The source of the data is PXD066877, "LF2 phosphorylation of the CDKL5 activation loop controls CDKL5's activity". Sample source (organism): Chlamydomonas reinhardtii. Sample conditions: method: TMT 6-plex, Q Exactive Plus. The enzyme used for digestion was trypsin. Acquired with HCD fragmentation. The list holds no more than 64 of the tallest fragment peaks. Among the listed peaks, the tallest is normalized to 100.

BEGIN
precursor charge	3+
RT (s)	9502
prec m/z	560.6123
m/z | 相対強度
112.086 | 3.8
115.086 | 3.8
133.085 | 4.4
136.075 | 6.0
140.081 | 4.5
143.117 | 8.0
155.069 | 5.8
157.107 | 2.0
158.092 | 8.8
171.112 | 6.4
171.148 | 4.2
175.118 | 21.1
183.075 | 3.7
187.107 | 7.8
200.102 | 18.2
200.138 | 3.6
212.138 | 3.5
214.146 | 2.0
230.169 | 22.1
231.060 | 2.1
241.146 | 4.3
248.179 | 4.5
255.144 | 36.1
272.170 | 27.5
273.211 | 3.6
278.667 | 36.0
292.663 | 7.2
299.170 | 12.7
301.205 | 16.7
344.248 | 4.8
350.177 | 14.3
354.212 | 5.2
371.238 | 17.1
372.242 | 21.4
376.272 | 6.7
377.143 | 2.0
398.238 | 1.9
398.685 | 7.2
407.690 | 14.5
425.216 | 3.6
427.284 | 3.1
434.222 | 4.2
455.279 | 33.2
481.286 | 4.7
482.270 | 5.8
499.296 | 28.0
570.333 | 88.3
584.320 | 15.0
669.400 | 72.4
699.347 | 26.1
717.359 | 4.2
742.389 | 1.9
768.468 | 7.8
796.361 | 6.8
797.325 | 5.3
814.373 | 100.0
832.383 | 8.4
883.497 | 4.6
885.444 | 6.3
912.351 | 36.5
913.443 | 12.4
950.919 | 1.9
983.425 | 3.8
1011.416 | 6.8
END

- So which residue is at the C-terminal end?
  Arginine (R)

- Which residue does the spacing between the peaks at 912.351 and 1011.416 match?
  The gap is 99.065, which matches valine (V), residue mass 99.068.

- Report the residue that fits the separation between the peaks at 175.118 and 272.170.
  With a residue mass of 97.053, proline (P) matches the gap of 97.052.

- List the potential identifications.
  {"[TMT6plex]-AAT[Phospho]EDDVVAQVPR": "99%"}

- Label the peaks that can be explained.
  m/z 112.086: immonium R-NH3
m/z 143.117: internal-VA-CO
m/z 157.107: y1-H2O
m/z 158.092: y1-NH3
m/z 171.112: internal-VA
m/z 175.118: y1
m/z 200.102: internal-AQ
m/z 230.169: tag ion
m/z 231.060: internal-DD
m/z 255.144: y2-NH3
m/z 272.170: y2
m/z 273.211: a1
m/z 299.170: internal-VAQ
m/z 301.205: b1
m/z 344.248: a2
m/z 354.212: y3-NH3
m/z 371.238: y3
m/z 372.242: b2
m/z 398.238: internal-VVAQ
m/z 455.279: b3-H3PO4
m/z 481.286: y4-H2O
m/z 482.270: y4-NH3
m/z 499.296: y4
m/z 570.333: y5
m/z 584.320: b4-H3PO4
m/z 669.400: y6
m/z 699.347: b5-H3PO4
m/z 768.468: y7
m/z 797.325: b5
m/z 814.373: b6-H3PO4
m/z 883.497: y8
m/z 912.351: b6
m/z 913.443: b7-H3PO4
m/z 983.425: a7
m/z 1011.416: b7

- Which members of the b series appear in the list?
  b1, b2, b5, b6 and b7.